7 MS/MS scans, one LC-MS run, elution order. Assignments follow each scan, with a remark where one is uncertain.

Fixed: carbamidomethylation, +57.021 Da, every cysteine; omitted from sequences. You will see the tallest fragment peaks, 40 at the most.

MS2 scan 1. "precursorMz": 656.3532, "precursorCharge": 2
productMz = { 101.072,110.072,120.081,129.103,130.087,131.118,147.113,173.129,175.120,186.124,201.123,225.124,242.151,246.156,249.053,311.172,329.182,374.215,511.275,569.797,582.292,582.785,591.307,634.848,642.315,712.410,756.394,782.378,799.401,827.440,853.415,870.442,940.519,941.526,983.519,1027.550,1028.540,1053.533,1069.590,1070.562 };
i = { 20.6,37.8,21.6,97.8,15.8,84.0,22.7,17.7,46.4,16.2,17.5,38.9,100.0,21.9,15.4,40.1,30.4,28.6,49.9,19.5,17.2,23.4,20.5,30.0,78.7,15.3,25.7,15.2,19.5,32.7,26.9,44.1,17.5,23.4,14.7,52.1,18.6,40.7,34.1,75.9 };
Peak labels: 101.07 (immonium Q); 110.07 (immonium H); 173.13 (internal-SL-28); 175.12 (y1); 201.12 (internal-SL); 225.12 (b2-17); 242.15 (b2); 246.16 (y2); 311.17 (b3-18); 329.18 (b3); 374.22 (y3); 511.28 (y4); 642.32 (y5); 782.38 (y6-17); 799.40 (y6); 853.42 (y7-17); 870.44 (y7); 983.52 (y8); 1053.53 (y9-17); 1070.56 (y9)
Candidates:
- IQSLAR[Deamidated]MHQAR: 0.99

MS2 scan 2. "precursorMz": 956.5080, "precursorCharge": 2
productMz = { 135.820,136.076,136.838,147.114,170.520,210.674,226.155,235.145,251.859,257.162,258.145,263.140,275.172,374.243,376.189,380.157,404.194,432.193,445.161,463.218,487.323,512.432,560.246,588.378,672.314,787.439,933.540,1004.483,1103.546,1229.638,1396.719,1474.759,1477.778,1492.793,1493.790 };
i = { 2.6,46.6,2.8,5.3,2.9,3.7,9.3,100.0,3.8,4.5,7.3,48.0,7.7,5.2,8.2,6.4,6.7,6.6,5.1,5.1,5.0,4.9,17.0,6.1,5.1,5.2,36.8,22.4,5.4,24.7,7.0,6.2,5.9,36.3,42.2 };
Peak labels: 136.08 (immonium Y); 147.11 (y1); 235.15 (a2); 257.16 (y2-18); 258.15 (y2-17); 263.14 (b2); 275.17 (y2); 374.24 (y3); 432.19 (internal-PGGGY); 487.32 (y4); 588.38 (y5); 933.54 (y8); 1396.72 (y13); 1493.79 (y14)
Candidates:
- YVRPGGGYQ[Deamidated]PTFTLVQK: 0.65
- YVRPGGGYQPTFTLVQK via the M+1 peak: 0.30
A deamidated peptide is hard to tell from a heavier isotope of the unmodified one.

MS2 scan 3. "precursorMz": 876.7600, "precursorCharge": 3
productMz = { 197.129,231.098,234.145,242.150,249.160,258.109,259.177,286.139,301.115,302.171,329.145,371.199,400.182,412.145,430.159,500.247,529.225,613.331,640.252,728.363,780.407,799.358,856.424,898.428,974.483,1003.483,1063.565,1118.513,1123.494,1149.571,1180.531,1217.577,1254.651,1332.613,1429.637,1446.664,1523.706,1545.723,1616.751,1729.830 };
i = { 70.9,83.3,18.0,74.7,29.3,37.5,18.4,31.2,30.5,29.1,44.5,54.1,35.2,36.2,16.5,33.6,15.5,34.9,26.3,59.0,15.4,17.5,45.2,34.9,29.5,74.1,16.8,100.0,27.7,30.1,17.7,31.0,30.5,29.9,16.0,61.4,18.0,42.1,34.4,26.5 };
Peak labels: 234.15 (y2); 242.15 (b3); 258.11 (internal-QE); 301.12 (internal-GDQ); 329.15 (internal-VND); 371.20 (y3); 400.18 (internal-GDQV); 430.16 (internal-QEGD); 500.25 (y4); 613.33 (y5); 728.36 (y6); 799.36 (b8); 856.42 (y7); 898.43 (b9); 1003.48 (y8); 1118.51 (y9); 1217.58 (y10); 1332.61 (y11); 1429.64 (y12-17); 1446.66 (y12); 1545.72 (y13); 1616.75 (y14); 1729.83 (y15)
Candidates:
- AGLQEGDQVLAVNDVDFQDIEHSK via the M+1 peak: 0.90

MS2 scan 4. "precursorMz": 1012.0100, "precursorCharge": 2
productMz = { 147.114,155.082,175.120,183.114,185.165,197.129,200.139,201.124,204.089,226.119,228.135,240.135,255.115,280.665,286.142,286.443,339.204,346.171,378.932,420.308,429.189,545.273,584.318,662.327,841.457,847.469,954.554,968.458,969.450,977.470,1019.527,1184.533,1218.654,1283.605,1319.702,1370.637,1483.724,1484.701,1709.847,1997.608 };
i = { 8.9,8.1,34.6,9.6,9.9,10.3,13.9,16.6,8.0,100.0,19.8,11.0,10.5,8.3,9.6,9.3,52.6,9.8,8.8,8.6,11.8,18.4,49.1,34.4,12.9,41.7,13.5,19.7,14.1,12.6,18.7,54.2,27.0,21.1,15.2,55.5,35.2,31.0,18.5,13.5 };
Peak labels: 175.12 (y1); 183.11 (b2-18); 201.12 (b2); 968.46 (y7); 1184.53 (y9); 1283.61 (y10); 1370.64 (y11); 1483.72 (y12)
Candidates:
- LSIPQ[Deamidated]LSVTDYEIMEQR: 0.85

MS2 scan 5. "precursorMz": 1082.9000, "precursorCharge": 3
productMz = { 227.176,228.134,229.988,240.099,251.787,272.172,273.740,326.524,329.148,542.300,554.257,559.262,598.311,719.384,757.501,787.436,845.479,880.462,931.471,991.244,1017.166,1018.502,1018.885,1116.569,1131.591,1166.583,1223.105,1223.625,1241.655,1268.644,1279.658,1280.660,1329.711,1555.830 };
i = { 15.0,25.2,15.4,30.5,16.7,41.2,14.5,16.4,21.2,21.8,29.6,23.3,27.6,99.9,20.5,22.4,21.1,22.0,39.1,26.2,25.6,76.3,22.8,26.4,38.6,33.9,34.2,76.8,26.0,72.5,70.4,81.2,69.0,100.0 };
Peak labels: 272.17 (y2); 329.15 (internal-AEQ); 719.38 (y6); 931.47 (y8); 1018.50 (y9); 1131.59 (y10); 1166.58 (y20^2+); 1223.11 (y21^2+); 1268.64 (y11); 1279.66 (y22^2+)
Candidates:
- LAEQFVLLNLVYETTDKHLSPDGQYVPR via the M+1 peak: 0.55
- LAEQ[Deamidated]FVLLNLVYETTDKHLSPDGQYVPR: 0.20
- LAEQFVLLN[Deamidated]LVYETTDKHLSPDGQYVPR: 0.10

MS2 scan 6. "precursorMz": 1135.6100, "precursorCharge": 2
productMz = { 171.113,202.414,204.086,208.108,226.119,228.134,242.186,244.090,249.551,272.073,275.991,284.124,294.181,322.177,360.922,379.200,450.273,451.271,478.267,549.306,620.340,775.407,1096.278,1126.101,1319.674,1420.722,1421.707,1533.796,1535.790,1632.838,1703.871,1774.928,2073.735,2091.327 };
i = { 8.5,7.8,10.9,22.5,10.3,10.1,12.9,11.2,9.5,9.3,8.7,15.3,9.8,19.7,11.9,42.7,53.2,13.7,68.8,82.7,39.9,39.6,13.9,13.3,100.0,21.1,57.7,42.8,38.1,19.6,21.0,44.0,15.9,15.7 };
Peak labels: 171.11 (internal-IG); 208.11 (b2-18); 226.12 (b2); 228.13 (internal-GVA); 322.18 (b3-17); 379.20 (b4-17); 478.27 (b5-17); 549.31 (b6-17); 620.34 (b7-17); 775.41 (y7); 1126.10 (precursor-18^2+); 1319.67 (y11); 1420.72 (y12); 1533.80 (y13); 1632.84 (y14); 1703.87 (y15); 1774.93 (y16)
Candidates:
- QPIGVAAVITPWNFPSAMITR via the M+1 peak: 0.50
- Q[Deamidated]PIGVAAVITPWNFPSAMITR: 0.40
A deamidated peptide is hard to tell from a heavier isotope of the unmodified one.

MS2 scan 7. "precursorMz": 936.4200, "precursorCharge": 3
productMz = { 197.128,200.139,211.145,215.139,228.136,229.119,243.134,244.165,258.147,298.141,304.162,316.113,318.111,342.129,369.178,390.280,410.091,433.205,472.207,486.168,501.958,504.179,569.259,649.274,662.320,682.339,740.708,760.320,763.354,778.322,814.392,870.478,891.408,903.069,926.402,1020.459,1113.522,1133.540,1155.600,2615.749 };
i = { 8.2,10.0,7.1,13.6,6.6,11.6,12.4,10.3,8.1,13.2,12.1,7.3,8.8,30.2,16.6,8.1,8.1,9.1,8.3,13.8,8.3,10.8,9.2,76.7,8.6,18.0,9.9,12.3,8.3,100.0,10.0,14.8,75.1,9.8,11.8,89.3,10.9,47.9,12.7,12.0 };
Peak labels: 200.14 (internal-IN-28); 215.14 (internal-EI-28); 228.14 (internal-IN); 229.12 (internal-ID); 243.13 (internal-EI); 304.16 (y2); 316.11 (internal-EAD); 318.11 (b3); 342.13 (internal-PDE); 433.21 (y3); 472.21 (internal-DEIN); 486.17 (b5-18); 504.18 (b5); 569.26 (internal-PDEIN); 649.27 (y5); 682.34 (internal-PDEINI); 760.32 (y6-18); 778.32 (y6); 891.41 (y7); 1020.46 (y8); 1133.54 (y9)
Candidates:
- GMEADMPDEINIDELLELESEEER via the M+1 peak: 0.90

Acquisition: Sample species: Homo sapiens. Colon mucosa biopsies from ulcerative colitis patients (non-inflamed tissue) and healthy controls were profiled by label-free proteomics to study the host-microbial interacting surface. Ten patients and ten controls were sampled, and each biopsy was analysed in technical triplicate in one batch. Recorded for this sample: material: colon mucosa biopsy (sigmoid); clinical group: healthy control; method: nanoLC C18, Q Exactive Plus, positive DDA, label-free. Proteolysis: trypsin. MS2 fragmentation method: HCD.